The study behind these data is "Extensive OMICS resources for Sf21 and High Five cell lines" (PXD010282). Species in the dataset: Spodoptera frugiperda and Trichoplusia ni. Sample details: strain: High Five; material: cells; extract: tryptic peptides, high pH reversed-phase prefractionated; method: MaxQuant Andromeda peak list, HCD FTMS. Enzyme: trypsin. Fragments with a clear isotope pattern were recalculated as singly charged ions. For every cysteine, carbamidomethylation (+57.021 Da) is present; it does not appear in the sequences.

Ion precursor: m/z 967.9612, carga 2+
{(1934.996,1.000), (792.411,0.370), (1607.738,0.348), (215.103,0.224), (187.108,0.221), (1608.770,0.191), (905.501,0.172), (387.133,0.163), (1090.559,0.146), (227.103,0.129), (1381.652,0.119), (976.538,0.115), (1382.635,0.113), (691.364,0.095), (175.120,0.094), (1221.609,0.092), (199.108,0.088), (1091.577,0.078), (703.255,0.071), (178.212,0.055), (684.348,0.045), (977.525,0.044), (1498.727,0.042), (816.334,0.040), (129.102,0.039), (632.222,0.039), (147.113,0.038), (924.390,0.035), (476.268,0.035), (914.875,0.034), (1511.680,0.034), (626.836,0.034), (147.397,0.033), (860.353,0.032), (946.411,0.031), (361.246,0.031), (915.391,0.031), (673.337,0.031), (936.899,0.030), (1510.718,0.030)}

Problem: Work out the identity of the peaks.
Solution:
* 792.411 = y7
* 1607.738 = y14
* 215.103 = b2
* 187.108 = a2
* 905.501 = y8
* 387.133 = int. PEC
* 1090.559 = y10
* 227.103 = int. PE
* 1381.652 = y12
* 976.538 = y9
* 691.364 = y6
* 1221.609 = y11
* 199.108 = int. PE-CO
* 703.255 = int. PECMNA
* 129.102 = y1-H2O
* 147.113 = y1
* 476.268 = y4
* 361.246 = y3

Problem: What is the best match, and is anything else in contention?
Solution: DVLPECMNAITSQDTIK, secure

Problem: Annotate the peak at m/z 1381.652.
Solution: mz=1381.652; ion=y12; description=the last 12 residues (CMNAITSQDTIK), charge 1+